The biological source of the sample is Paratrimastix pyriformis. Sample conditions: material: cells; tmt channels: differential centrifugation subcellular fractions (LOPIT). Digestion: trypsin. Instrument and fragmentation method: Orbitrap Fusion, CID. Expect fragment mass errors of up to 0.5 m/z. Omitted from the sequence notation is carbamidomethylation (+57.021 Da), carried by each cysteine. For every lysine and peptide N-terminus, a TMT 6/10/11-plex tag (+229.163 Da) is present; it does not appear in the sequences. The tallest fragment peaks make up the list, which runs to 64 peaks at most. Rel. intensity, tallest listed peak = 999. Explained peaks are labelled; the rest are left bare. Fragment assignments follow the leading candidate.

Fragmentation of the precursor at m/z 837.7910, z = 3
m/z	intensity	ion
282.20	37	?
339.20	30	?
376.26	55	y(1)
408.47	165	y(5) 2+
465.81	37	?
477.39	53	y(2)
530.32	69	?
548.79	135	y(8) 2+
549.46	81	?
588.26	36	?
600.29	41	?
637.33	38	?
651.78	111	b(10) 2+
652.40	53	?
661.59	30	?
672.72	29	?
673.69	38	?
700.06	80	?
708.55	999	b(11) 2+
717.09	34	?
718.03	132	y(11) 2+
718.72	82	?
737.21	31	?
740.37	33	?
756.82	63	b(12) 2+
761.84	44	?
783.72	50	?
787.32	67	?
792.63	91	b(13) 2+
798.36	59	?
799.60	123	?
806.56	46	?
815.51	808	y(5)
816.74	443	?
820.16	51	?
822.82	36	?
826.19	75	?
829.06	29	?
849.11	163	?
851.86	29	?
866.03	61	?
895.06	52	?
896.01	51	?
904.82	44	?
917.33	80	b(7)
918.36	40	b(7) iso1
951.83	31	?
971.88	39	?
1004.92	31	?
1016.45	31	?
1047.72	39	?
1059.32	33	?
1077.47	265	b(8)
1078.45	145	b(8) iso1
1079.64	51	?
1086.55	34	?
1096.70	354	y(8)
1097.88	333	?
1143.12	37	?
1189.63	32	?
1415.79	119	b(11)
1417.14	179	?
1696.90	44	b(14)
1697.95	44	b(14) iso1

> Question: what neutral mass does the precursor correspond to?
First m/z − 1.00728, then × 3: 2510.351 Da.

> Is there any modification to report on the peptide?
Nope.

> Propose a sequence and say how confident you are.
DADEGVTCPQLPAIPQLTK (99%)

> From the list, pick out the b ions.
b7, b8, b10, b11, b12, b13 and b14.

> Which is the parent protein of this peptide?
MAPK/MAK/MRK overlapping kinase (PAPYR_1548, A0ABQ8UVT8), residues 412 to 430.

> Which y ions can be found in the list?
y1, y2, y5, y8 and y11.